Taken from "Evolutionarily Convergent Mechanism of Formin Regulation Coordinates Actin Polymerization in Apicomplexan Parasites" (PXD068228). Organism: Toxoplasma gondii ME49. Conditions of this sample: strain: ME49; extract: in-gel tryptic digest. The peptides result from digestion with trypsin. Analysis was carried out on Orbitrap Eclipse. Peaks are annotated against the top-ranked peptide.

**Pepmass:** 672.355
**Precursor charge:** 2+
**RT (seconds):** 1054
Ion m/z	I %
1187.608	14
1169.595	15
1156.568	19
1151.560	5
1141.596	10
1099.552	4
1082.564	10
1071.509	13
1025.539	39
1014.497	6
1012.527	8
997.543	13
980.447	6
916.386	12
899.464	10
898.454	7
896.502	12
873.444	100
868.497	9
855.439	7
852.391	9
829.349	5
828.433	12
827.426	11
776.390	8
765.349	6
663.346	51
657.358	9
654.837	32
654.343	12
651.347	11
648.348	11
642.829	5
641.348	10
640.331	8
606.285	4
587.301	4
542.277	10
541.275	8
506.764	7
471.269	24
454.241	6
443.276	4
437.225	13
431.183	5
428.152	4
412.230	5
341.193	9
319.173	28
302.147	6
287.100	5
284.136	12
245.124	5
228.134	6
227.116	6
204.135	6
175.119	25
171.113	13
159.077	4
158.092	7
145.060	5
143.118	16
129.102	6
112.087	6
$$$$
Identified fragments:
- y1, 175.119
- y3, 319.173
- y6, 606.285
- y8, 776.390
- y9, 873.444
- y9(2+), 437.225
- y12(2+), 587.301
- b2, 171.113
- b3, 228.134
- b5, 471.269
- b10, 896.502
- b11, 1025.539
- b12, 1082.564
- b13, 1169.595
- y1-NH3, 158.092
- y2-NH3, 245.124
- y3-NH3, 302.147
- y9-H2O, 855.439
- y10-NH3, 1012.527
- y10-NH3(2+), 506.764
- y11-NH3, 1099.552
- y12-NH3, 1156.568
- b5-NH3, 454.241
- a2, 143.118
- a5, 443.276
- a10, 868.497
- a11, 997.543
- a13, 1141.596
- precursor-H2O(2+), 663.346
- int. GS, 145.060
- int. SA, 159.077
- int. SRP, 341.193
- imm R-NH3, 112.087
Putative IDs:
1. GLGSRPLGSAEGSR (prob. 0.99)
PTMs: none | Formula: C54H94N20O20 | Intensity explained: 64% | Bond coverage: 9 of 13 | From protein: Trichohyalin (TGME49_225200, S8EXC3) | Protein's organism: Toxoplasma gondii